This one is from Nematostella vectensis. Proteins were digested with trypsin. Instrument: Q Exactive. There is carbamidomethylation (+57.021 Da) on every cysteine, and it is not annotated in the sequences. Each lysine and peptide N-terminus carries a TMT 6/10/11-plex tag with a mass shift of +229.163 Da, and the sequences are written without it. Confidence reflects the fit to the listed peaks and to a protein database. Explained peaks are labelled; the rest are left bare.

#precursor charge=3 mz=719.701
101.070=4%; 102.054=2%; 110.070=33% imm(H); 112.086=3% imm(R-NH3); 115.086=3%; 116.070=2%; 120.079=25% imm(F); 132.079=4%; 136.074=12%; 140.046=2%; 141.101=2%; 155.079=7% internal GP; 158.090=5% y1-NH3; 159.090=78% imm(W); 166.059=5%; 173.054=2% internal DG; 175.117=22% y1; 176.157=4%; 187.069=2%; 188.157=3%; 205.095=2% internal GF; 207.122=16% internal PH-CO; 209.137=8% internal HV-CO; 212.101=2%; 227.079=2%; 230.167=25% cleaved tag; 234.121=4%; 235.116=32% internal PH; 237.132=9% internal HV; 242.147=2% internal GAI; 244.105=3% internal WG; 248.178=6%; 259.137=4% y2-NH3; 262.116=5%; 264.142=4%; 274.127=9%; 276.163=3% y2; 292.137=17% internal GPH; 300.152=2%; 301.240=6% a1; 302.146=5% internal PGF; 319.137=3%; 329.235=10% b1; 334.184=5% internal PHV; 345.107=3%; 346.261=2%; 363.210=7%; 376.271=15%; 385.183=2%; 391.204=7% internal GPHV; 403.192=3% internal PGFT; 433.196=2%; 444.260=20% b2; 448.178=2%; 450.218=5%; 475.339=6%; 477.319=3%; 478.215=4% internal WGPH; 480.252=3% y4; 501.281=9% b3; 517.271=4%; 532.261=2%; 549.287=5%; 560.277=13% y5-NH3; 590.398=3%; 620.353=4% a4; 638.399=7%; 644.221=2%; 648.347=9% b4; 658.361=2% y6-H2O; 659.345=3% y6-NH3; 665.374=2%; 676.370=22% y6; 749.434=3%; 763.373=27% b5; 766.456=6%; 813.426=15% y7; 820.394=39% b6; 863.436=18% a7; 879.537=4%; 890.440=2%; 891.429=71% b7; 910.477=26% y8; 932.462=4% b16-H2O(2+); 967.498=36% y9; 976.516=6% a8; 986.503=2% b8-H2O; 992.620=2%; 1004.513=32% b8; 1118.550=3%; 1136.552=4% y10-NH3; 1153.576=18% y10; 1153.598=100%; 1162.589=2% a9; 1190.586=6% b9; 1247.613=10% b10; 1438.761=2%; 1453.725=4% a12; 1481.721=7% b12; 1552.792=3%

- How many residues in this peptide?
  18 residues long.

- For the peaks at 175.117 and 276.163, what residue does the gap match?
  The residue matching the gap of 101.046 is threonine (T), residue mass 101.048.

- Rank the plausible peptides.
  1. VDGFDGAIWGPHVPGFTR (99%)